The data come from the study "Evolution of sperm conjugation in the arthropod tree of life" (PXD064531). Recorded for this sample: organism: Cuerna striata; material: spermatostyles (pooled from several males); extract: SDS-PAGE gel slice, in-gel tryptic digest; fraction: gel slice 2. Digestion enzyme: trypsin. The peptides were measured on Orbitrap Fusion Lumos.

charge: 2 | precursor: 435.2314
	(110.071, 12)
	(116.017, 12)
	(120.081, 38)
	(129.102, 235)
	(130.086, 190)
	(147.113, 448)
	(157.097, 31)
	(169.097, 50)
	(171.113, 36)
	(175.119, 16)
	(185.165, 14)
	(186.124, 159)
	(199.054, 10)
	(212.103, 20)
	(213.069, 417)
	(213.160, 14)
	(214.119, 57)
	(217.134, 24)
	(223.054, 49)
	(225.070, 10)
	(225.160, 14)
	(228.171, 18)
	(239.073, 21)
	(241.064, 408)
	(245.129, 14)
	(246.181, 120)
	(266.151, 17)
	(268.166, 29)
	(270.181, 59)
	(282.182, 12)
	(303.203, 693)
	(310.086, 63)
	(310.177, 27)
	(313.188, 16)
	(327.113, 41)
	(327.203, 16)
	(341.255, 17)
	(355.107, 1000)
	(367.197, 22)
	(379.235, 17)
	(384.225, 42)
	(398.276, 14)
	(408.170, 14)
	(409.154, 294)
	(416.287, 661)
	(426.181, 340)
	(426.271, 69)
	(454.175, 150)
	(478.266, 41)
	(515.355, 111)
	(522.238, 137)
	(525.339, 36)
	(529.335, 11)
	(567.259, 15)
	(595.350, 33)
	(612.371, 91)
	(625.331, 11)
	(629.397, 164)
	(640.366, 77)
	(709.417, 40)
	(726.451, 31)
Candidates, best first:
1. C[Pyro-carbamidomethyl]PNVIGVK (90%)
Mods: cyclised carbamidomethylation on C1; Calculated monoisotopic mass: 868.4477 Da; Precursor mass error: +0.7 ppm; Matched intensity: 83%; From protein: Aconitase/3-isopropylmalate dehydratase large subunit alpha/beta/alpha domain-containing protein (g.37027, A0A1B6EQJ4); Location: 214-221; Observed mass: 868.448 Da; Residues whose order the peaks leave open: none
Peaks accounted for:
	(110.071, 12) none
	(116.017, 12) a1
	(120.081, 38) none
	(129.102, 235) y1-H2O
	(130.086, 190) y1-NH3
	(147.113, 448) y1
	(157.097, 31) int. GV
	(169.097, 50) none
	(171.113, 36) int. IG
	(175.119, 16) none
	(185.165, 14) int. VI-CO
	(186.124, 159) int. NV-CO
	(199.054, 10) none
	(212.103, 20) int. PN
	(213.069, 417) a2
	(213.160, 14) int. VI
	(214.119, 57) int. NV
	(217.134, 24) none
	(223.054, 49) b2-H2O
	(225.070, 10) none
	(225.160, 14) none
	(228.171, 18) y2-H2O
	(239.073, 21) none
	(241.064, 408) b2
	(245.129, 14) none
	(246.181, 120) y2
	(266.151, 17) none
	(268.166, 29) none
	(270.181, 59) int. VIG
	(282.182, 12) none
	(303.203, 693) y3
	(310.086, 63) none
	(310.177, 27) none
	(313.188, 16) none
	(327.113, 41) a3
	(327.203, 16) int. NVI
	(341.255, 17) none
	(355.107, 1000) b3
	(367.197, 22) none
	(379.235, 17) none
	(384.225, 42) int. NVIG
	(398.276, 14) y4-H2O
	(408.170, 14) none
	(409.154, 294) none
	(416.287, 661) y4
	(426.181, 340) a4
	(426.271, 69) none
	(454.175, 150) b4
	(478.266, 41) none
	(515.355, 111) y5
	(522.238, 137) none
	(525.339, 36) none
	(529.335, 11) none
	(567.259, 15) b5
	(595.350, 33) none
	(612.371, 91) y6-NH3
	(625.331, 11) none
	(629.397, 164) y6
	(640.366, 77) none
	(709.417, 40) none
	(726.451, 31) y7